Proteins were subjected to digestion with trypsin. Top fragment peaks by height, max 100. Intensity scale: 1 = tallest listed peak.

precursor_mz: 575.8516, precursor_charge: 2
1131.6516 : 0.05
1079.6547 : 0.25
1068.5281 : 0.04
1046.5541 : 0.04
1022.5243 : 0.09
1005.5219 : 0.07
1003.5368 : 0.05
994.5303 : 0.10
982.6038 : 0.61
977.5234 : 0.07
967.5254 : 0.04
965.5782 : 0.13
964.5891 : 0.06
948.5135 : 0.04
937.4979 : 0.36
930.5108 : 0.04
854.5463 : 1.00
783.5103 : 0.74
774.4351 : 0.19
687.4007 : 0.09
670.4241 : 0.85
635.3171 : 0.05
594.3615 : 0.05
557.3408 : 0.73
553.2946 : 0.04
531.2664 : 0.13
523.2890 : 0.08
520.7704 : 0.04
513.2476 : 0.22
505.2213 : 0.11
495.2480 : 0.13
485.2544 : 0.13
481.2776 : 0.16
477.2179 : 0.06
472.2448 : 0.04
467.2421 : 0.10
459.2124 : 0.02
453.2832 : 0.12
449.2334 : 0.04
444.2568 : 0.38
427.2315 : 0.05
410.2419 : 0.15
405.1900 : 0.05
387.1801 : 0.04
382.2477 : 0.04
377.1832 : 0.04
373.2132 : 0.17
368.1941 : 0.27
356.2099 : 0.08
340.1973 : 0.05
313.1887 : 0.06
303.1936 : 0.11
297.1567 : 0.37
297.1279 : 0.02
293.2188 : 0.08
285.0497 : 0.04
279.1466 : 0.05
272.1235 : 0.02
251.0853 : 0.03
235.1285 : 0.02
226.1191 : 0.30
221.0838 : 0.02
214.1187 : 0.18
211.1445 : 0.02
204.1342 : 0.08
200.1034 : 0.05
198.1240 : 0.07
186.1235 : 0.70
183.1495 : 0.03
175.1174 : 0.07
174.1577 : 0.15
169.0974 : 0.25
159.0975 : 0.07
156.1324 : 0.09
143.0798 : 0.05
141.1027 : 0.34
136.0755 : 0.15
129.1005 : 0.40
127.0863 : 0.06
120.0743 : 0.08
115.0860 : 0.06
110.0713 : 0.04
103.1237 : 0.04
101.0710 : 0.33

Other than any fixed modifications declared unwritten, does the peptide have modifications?
No.

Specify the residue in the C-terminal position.
Arginine (R).

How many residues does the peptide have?
Peptide length = 11 residues.

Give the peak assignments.
175.1174 → y1 +R
444.2568 → y4 +APT
557.3408 → y5 +L
670.4241 → y6 +I
783.5103 → y7 +L
854.5463 → y8 +A
982.6038 → y9 +Q
1079.6547 → y10 +P
169.0974 → b2 +AP
297.1567 → b3 +Q
368.1941 → b4 +A
481.2776 → b5 +L
594.3615 → b6 +I
427.2315 → y4-17
964.5891 → y9-18
965.5782 → y9-17
279.1466 → b3-18
141.1027 → a2
340.1973 → a4
453.2832 → a5
198.1240 → int. PQ-28
200.1034 → int. QA
226.1191 → int. PQ
313.1887 → int. QAL
410.2419 → int. PQAL
101.0710 → immonium Q

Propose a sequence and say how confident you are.
APQALILAPTR (0.99)